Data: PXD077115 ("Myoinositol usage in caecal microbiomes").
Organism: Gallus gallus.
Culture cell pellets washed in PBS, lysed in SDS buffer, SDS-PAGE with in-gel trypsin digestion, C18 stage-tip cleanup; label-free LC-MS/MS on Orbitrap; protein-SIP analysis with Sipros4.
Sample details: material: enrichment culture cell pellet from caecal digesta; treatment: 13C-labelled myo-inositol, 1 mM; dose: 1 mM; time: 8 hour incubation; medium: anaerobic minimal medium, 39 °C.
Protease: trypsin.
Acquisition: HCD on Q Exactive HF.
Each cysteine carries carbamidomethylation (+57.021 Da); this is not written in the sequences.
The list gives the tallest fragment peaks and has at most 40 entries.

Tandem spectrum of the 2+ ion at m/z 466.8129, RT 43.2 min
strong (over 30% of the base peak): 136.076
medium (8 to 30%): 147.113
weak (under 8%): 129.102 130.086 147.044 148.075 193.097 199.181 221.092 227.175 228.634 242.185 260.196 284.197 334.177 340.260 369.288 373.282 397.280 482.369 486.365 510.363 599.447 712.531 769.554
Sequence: YGLLLLLK
Certainty: moderate
Competing matches: YGLLILLK (very weak)
Measured neutral mass: 931.611 Da
Peaks accounted for (first sequence):
147.113  y1
260.196  y2
373.282  y3
486.365  y4
599.447  y5
712.531  y6
769.554  y7
221.092  b2
334.177  b3
129.102  y1-H2O
130.086  y1-NH3
242.185  y2-H2O
193.097  a2
199.181  internal LL-CO
227.175  internal LL
284.197  internal GLL
340.260  internal LLL
397.280  internal GLLL
136.076  Y immonium